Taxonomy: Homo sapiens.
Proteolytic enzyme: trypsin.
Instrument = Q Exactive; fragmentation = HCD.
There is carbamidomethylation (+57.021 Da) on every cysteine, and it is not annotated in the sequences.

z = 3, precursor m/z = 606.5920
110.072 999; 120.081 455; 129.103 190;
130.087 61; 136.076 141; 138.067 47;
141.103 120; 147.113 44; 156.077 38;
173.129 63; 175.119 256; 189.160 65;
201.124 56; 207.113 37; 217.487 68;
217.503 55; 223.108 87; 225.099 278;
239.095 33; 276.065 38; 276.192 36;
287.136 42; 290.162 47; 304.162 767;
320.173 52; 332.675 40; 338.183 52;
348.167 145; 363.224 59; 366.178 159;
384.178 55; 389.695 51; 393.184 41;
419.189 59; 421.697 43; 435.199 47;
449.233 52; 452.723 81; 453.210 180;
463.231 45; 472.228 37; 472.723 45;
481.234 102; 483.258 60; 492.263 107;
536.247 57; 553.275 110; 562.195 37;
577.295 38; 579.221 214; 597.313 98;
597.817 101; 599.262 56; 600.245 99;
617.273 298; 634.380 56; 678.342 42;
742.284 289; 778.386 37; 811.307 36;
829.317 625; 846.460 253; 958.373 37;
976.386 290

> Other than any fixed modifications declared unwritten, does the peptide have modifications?
Modified: yes (oxidation on M5 and a diglycine remnant of ubiquitin on K6).

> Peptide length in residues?
It has 13 residues.

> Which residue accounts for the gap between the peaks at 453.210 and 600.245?
The spacing comes out at 147.035. That corresponds to methionine (M) with oxidation, residue mass 147.035.

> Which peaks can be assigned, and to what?
ion	m/z
imm(H)	110.072
y2	304.162
y6	829.317
imm(F)	120.081
y7	976.386
y5	742.284
b2	225.099
y1	175.119
y4	579.221
b4	453.210
imm(Y)	136.076
b5	600.245
int. SL-CO	173.129
y3	419.189
b5-CH4SO	536.247
int. SL	201.124
b3-H2O	320.173
b3	338.183
b4-H2O	435.199
b6²⁺	421.697
y2-NH3	287.136
int. CD	276.065
b6-CH4SO	778.386
y7-H2O	958.373
y4-NH3	562.195
y6-H2O	811.307

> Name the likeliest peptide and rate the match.
HSLDM[Oxidation]K[GG]FSYCDER, confident, 99%

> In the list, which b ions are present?
b2, b3, b4, b5 and b6.

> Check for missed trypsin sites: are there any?
The peptide contains none.

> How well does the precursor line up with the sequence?
theoretical_mz=606.5909; error=+1.8 ppm.

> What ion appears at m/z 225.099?
It is b2 at m/z 225.099: the first 2 residues (HS), charge 1+.